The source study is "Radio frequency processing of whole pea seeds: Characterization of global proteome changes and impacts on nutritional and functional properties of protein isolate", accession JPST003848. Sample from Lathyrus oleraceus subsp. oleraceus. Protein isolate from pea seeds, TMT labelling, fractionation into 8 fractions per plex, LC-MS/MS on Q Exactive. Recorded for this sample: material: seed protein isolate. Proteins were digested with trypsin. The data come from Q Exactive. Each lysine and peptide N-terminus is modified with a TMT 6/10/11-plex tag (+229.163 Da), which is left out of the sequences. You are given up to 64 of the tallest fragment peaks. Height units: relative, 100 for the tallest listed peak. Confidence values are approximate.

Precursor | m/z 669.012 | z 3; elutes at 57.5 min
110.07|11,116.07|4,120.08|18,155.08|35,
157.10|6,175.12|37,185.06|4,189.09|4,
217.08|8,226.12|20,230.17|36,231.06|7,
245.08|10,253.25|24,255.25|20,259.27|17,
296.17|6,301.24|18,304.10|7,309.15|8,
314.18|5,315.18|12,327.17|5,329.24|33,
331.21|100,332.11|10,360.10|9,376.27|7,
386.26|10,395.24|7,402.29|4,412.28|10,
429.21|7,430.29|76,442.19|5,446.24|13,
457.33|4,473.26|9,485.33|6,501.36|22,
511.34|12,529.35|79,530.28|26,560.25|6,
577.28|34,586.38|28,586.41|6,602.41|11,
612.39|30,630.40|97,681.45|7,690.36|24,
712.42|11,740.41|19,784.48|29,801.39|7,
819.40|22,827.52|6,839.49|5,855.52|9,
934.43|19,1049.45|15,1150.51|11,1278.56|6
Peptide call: VTVTPGATDDQ[Deamidated]IMDGVR (99%)
Elemental formula: C81[13C]4H142N21[15N]O31S
Calculated monoisotopic mass: 2004.0037 Da
Explained peaks: y1 at 175.12 | y3 at 331.21 | y4 at 446.24 | y5 at 577.28 | y6 at 690.36 | y7 at 819.40 | y8 at 934.43 | y9 at 1049.45 | y10 at 1150.51 | y12 at 1278.56 | b1 at 329.24 | b2 at 430.29 | b3 at 529.35 | b4 at 630.40 | b6 at 784.48 | b7 at 855.52 | y3-NH3 at 314.18 | y4-NH3 at 429.21 | y5-NH3 at 560.25 | y7-H2O at 801.39 | b2-H2O at 412.28 | b3-H2O at 511.34 | b4-H2O at 612.39 | a1 at 301.24 | a2 at 402.29 | a3 at 501.36 | a4 at 602.41 | a7 at 827.52 | internal PG at 155.08 | internal GV at 157.10 | internal TD-CO at 189.09 | internal TD at 217.08 | internal PGA at 226.12 | internal DD at 231.06 | internal DQ[Deamidated] at 245.08 | internal MDG at 304.10 | internal TPGA at 327.17 | internal TDD at 332.11 | internal DDQ[Deamidated] at 360.10 | internal PGATD at 442.19 | cleaved tag at 230.17